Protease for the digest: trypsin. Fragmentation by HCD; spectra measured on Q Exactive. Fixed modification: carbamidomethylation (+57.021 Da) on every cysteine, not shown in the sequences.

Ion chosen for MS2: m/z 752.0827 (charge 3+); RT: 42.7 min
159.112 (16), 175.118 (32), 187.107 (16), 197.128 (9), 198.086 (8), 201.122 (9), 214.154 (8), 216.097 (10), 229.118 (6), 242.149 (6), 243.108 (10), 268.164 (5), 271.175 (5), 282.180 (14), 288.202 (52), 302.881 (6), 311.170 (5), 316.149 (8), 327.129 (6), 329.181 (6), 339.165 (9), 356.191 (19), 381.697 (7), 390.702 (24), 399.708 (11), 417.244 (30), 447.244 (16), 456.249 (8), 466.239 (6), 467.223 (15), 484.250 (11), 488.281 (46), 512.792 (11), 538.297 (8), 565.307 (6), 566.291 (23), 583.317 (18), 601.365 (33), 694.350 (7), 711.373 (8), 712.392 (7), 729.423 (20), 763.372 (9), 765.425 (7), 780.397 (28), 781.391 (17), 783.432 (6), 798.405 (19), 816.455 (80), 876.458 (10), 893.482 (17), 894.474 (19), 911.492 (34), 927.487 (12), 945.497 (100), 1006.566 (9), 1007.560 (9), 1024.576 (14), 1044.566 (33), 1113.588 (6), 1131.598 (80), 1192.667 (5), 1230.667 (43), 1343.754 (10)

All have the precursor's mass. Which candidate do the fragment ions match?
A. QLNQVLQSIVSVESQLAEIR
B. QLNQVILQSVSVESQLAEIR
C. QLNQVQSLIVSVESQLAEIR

QLNQVQSLIVSVESQLAEIR (C).

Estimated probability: 99%
Peak labels:
internal-VS-CO	159.112
y1	175.118
internal-VS	187.107
internal-QS-H2O	198.086
internal-SL	201.122
a2	214.154
internal-QS	216.097
internal-VE	229.118
b2	242.149
internal-NQ	243.108
y2-NH3	271.175
y2	288.202
internal-QSL-H2O	311.170
internal-SVE	316.149
internal-QSL	329.181
b3-NH3	339.165
b3	356.191
y3	417.244
b4-H2O	466.239
b4-NH3	467.223
b4	484.250
y4	488.281
b5-H2O	565.307
b5-NH3	566.291
b5	583.317
y5	601.365
b6-NH3	694.350
b6	711.373
y6-NH3	712.392
y6	729.423
b7-H2O	780.397
b7	798.405
y7	816.455
b8-H2O	893.482
b8	911.492
y8-H2O	927.487
y8	945.497
b9-H2O	1006.566
b9	1024.576
y9	1044.566
y10-H2O	1113.588
y10	1131.598
b11-H2O	1192.667
y11	1230.667
y12	1343.754